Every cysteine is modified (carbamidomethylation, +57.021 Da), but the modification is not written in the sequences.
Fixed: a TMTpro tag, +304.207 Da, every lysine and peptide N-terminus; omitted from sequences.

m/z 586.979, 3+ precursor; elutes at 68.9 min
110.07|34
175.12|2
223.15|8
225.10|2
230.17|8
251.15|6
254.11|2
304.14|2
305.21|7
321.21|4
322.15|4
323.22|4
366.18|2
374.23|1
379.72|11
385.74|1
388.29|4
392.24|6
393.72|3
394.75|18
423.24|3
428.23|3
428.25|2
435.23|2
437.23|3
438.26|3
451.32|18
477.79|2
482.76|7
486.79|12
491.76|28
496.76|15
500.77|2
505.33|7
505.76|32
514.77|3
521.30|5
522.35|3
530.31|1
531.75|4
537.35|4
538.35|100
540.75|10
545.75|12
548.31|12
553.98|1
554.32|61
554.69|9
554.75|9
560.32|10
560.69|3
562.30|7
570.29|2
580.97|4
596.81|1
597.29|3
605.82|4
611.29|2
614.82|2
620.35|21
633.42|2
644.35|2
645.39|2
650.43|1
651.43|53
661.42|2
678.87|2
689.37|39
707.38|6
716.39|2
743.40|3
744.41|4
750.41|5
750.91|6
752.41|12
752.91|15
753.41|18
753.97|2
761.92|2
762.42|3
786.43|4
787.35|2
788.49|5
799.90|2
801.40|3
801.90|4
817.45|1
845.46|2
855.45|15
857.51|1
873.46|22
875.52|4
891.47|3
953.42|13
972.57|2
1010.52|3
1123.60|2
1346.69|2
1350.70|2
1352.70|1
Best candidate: SLDS(+79.97)PSHISK
Conf.: 99%
Other possibilities: none close
Formula: C61[13C]14H126N15[15N]4O26P
Matched intensity: 65%
Cleavages seen: 9 of 9
Neutral mass: 1757.915 Da
Stretches of unproven order: none
Fragment assignments:
  538.35 y2
  554.32 parent-H3PO4(3+)
  651.43 y3
  689.37 b4-H3PO4
  110.07 imm(H)
  505.76 b7-H3PO4(2+)
  873.46 b6-H3PO4
  620.35 b3
  451.32 y1
  394.75 y4(2+)
  953.42 b6-H2O
  486.79 y6(2+)
  545.75 b7-H2O(2+)
  554.75 b7(2+)
  223.15 HI-CO internal
  505.33 b2
  305.21 cleaved tag
  562.30 b8-H3PO4(2+)
  251.15 HI internal
  392.24 b1
  788.49 y4
  521.30 y7-H3PO4(2+)
  786.43 b5-H3PO4
  322.15 PSH internal
  580.97 parent-H2O(3+)
  605.82 b9-H3PO4(2+)
  875.52 y5
  1010.52 b7-H3PO4
  438.26 y5(2+)
  477.79 y6-H2O(2+)
  225.10 SH internal
  972.57 y6
  633.42 y3-H2O
  570.29 y7(2+)
  304.14 PSH-H2O internal
  1123.60 b8-H3PO4
  435.23 PSHI internal
  787.35 b4
  611.29 b8(2+)
  385.74 y4-H2O(2+)
  857.51 y5-H2O

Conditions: The sample: fraction: 1. Enzymatic digestion was performed using trypsin. Fragmented by HCD.